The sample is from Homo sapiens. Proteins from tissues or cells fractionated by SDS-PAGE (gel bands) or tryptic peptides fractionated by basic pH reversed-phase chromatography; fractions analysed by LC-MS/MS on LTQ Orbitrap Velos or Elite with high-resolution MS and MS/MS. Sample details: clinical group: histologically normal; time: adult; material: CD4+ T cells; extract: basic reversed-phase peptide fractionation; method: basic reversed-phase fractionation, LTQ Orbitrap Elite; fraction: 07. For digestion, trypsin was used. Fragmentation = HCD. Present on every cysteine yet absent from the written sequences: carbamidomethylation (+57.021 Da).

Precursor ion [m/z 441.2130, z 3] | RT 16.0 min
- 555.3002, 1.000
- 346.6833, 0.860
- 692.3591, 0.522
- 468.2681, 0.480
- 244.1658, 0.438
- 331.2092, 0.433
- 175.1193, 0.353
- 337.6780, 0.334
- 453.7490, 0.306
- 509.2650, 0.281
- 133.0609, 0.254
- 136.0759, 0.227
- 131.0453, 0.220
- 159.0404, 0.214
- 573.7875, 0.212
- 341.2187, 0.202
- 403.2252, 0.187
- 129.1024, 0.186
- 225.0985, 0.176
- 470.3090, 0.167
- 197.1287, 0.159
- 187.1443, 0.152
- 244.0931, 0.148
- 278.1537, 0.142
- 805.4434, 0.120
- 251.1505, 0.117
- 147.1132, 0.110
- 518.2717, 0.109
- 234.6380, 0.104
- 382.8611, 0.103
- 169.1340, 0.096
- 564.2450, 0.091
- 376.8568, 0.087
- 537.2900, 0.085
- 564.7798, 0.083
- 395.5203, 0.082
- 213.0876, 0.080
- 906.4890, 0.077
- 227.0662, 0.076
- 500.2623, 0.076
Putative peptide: [+43.0058]-DQETLHSHGVR [0.99]
Molecular formula: C53H84N20O20
Calculated monoisotopic mass: 1320.6171 Da
Precursor mass error: +0.1 ppm
Intensity explained: 69%
Organism: Homo sapiens
Neutral mass: 1320.617 Da
Labelled peaks:
y1 +R 175.1193
y3 +GV 331.2092
y4 +H 468.2681
y4^2 234.6380
y5 +S 555.3002
y5^2 278.1537
y6 +H 692.3591
y6^2 346.6833
y7 +L 805.4434
y7^2 403.2252
y8 +T 906.4890
y8^2 453.7490
y9^2 +E 518.2717
b1 +[+43.0058]-D 159.0404
y5-18 537.2900
y6-18^2 337.6780
y9-18^2 509.2650
y10-17^2 573.7875
a1 131.0453
HS internal 225.0985
LH internal 251.1505